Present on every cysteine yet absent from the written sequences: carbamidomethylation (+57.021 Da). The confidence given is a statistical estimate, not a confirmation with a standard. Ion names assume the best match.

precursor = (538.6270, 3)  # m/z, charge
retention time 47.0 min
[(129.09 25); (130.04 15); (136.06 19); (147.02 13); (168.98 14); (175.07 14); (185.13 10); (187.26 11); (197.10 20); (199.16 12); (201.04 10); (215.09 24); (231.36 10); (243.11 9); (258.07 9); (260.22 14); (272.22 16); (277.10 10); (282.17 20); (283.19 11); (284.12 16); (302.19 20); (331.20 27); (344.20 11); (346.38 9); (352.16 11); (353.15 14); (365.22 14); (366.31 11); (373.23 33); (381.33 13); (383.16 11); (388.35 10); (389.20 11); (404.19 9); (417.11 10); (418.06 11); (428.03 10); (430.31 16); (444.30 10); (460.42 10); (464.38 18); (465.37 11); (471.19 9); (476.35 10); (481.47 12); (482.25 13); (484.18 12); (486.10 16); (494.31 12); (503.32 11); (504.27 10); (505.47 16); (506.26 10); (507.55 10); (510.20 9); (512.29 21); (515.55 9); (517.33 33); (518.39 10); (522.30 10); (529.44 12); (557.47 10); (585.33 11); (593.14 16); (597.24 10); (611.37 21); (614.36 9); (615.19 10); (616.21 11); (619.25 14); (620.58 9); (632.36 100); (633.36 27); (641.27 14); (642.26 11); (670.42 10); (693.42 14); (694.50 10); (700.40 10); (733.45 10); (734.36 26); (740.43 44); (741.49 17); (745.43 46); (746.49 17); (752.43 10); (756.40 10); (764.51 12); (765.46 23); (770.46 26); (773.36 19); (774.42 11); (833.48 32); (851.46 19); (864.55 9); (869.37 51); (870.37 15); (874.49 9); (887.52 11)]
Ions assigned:
mz,ion
147.02,y1
260.22,y2
331.20,y3
430.31,y4
517.33,y5
632.36,y6
745.43,y7
373.23,y7++
874.49,y8
197.10,b2
381.33,b4
482.25,b5
611.37,b6
740.43,b7
869.37,b8
734.36,b14++
129.09,y1-H2O
243.11,y2-NH3
614.36,y6-H2O
518.39,y5 isotope
633.36,y6 isotope
741.49,b7 isotope
746.49,y7 isotope
870.37,b8 isotope
Rank 1: VPALTEEEIDSVAIK
Match probability: 0.98
Other candidates: none
PTMs: none | Formula: C71H120N16O26 | Monoisotopic mass: 1612.8560 Da | Error: +2.0 ppm | Intensity explained: 38% | Bonds covered: 12 of 14 | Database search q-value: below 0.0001 | Neutral mass: 1612.859 Da | Residues the ladder does not order: V1-P2, A3-L4

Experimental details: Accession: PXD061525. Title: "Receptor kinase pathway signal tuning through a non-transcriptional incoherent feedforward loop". Organism: Arabidopsis thaliana. Sample conditions: treatment: CLE45 peptide; material: roots; dose: 20 nM; time: 3 h treatment; extract: anti-GFP immunoprecipitate, gel lane 15-250 kDa. Protease for the digest: trypsin. The instrument used was Orbitrap Fusion. Fragment masses are of low resolution, good to about 0.5 m/z.